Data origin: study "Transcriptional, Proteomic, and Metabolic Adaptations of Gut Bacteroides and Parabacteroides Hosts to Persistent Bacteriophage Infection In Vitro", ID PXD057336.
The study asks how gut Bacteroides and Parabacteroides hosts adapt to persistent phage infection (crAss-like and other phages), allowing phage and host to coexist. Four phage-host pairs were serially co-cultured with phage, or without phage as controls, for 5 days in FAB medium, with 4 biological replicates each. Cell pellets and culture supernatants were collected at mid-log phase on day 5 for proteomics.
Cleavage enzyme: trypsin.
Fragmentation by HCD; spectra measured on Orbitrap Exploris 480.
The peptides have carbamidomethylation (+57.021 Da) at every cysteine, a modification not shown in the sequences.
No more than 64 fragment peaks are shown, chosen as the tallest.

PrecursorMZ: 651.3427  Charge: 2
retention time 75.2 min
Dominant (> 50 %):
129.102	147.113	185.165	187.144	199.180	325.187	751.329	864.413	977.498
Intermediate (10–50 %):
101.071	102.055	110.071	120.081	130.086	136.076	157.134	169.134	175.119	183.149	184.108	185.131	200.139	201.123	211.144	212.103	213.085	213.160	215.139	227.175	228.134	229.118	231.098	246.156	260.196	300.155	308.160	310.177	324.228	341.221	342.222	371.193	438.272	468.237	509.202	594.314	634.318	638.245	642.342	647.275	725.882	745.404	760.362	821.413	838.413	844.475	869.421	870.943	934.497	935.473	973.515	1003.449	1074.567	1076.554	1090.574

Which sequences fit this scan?
* NPLIILESCDK [firm, 99%]

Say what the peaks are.
y1	147.11
y4	509.20
y5	638.25
y6	751.33
y7	864.41
y8	977.50
y9	1090.57
y10^2	594.31
b2	212.10
b3	325.19
b4	438.27
y1-H2O	129.10
y1-NH3	130.09
b3-NH3	308.16
a2	184.11
precursor-H2O^2	642.34
int. PLI	324.23
E immonium	102.06

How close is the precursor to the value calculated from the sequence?
The calculated m/z comes out at 651.3421, for an error of +0.9 ppm.

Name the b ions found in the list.
b2, b3 and b4.

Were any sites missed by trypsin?
Count: 0.